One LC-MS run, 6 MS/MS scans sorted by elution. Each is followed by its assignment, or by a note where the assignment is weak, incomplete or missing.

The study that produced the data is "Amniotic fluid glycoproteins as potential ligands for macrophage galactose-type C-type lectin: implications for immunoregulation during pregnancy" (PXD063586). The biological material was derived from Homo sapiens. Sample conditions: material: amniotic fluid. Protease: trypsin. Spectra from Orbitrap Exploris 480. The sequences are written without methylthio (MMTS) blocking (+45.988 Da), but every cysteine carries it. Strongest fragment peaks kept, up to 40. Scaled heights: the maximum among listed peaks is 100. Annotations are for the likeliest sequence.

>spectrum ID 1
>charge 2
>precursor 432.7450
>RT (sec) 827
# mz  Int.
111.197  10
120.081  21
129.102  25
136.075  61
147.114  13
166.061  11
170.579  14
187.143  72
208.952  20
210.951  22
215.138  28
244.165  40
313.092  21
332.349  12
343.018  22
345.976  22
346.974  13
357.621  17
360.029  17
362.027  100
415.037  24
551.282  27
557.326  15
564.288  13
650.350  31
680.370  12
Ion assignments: {"y1": 147.114, "y2": 244.165, "y5": 551.282, "y6": 650.350, "b2": 215.138, "y1-18": 129.102, "a2": 187.143, "imm. Y": 136.075}
Shortlist:
1. LTVYSGPK (0.65)

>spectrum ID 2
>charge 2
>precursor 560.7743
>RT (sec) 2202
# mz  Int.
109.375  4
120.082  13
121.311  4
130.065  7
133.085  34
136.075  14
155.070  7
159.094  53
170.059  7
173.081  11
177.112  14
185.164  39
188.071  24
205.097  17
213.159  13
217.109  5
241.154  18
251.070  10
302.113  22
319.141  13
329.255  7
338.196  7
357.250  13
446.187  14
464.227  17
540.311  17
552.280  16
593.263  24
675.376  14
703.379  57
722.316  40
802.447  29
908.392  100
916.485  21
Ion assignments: {"y4": 464.227, "y5": 593.263, "y6": 722.316, "y7": 908.392, "b2": 213.159, "y7-17(2+)": 446.187, "a2": 185.164, "imm. W": 159.094}
Shortlist:
1. LVWEEAMSR (0.70)

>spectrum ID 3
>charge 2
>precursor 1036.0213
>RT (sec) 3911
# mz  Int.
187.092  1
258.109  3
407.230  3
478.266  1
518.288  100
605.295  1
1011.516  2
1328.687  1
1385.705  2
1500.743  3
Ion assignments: {"y3": 407.230, "y4": 478.266, "y9": 1011.516, "y12": 1328.687, "y13": 1385.705, "y14": 1500.743, "b3": 258.109}
Shortlist:
1. ADAVTLDGGFIYEAGLAPYK (0.90)
PTMs: none; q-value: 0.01

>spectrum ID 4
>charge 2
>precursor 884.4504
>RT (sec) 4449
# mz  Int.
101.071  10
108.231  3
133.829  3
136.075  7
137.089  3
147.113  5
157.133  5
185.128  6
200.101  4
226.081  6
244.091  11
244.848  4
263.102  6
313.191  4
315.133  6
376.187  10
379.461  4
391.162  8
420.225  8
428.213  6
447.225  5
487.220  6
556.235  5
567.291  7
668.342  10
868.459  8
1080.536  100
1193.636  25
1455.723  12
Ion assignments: no assignments
Shortlist: unknown

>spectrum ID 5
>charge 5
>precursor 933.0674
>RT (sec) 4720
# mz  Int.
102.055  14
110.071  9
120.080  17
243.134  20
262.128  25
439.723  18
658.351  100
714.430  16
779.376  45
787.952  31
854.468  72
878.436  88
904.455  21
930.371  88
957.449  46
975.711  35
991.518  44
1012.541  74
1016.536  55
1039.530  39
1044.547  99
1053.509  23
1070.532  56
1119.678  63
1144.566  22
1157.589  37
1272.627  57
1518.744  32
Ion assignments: no assignments
Shortlist: not identified

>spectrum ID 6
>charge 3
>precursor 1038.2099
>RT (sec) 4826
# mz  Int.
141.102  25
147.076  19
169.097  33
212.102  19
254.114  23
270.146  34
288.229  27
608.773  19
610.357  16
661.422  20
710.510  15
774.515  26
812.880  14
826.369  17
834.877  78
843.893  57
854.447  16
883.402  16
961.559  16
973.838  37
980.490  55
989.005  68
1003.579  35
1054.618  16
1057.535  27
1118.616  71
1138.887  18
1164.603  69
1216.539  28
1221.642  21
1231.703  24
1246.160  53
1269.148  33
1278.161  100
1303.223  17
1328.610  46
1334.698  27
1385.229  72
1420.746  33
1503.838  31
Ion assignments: no assignments
Shortlist: no reliable match